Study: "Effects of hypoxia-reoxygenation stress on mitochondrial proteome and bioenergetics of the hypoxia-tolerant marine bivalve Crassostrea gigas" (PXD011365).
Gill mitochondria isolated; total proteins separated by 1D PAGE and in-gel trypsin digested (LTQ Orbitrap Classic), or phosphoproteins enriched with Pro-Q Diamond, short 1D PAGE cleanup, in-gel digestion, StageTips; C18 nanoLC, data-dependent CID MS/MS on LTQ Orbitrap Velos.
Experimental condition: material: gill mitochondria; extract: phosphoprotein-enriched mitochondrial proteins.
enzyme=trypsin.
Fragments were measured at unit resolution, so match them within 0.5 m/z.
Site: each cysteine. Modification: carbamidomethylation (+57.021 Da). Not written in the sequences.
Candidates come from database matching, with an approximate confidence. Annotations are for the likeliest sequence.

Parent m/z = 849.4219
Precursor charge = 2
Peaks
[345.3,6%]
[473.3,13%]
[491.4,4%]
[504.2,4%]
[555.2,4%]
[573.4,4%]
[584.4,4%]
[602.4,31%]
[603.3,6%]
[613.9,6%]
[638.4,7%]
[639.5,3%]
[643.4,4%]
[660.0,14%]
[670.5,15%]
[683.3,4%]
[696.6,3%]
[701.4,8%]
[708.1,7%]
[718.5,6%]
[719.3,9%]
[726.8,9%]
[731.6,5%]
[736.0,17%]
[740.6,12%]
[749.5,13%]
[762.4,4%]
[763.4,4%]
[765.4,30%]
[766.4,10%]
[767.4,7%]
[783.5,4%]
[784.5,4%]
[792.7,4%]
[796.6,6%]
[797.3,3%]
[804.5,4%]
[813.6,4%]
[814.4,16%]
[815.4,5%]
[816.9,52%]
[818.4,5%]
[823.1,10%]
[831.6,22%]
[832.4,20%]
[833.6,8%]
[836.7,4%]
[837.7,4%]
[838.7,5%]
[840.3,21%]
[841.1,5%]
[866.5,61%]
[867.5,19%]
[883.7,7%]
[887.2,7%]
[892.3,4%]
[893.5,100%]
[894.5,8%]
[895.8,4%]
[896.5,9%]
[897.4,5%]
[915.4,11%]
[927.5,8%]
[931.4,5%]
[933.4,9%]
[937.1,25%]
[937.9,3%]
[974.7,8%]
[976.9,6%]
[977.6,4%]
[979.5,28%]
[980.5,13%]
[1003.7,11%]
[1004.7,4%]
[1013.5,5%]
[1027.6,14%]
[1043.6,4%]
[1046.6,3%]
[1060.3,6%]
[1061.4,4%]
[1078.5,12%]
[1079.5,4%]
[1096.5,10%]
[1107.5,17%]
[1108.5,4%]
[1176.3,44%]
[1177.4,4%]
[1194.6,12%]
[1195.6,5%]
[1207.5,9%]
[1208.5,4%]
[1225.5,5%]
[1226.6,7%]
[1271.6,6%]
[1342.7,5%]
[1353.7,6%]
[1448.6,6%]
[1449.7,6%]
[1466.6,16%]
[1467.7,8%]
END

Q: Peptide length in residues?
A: A total of 15 residues.

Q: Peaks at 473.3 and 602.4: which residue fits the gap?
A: The peaks are 129.1 apart, matching glutamate (E) with residue mass 129.0.

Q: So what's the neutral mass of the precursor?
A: 1696.829 Da, the result of (m/z minus 1.00728) times 2.

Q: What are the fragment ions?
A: 345.3: y3 +IGR | 473.3: y4 +Q | 602.4: y5 +E | 765.4: y6 +Y | 866.5: y7 +T | 979.5: y8 +L | 1107.5: y9 +Q | 1194.6: y10 +S | 749.5: y13 2+ +SDT | 504.2: b5 | 719.3: b7 +SQ | 832.4: b8 +L | 933.4: b9 +T | 1096.5: b10 +Y | 1225.5: b11 +E | 1353.7: b12 +Q | 1466.6: b13 +I | 584.4: y5-H2O | 573.4: b6-H2O | 701.4: b7-H2O | 814.4: b8-H2O | 915.4: b9-H2O | 1078.5: b10-H2O | 1207.5: b11-H2O | 1448.6: b13-H2O | 840.3: precursor-H2O 2+ | 603.3: y5 isotope | 766.4: y6 isotope | 867.5: y7 isotope | 980.5: y8 isotope | 1108.5: y9 isotope | 1195.6: y10 isotope | 1467.7: b13 isotope

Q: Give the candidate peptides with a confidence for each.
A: SLSDTSQLTYEQIGR (prob. 99%)

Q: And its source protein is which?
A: Receptor ligand binding region domain-containing protein (A0A8W8KEE2), residues 970 to 984.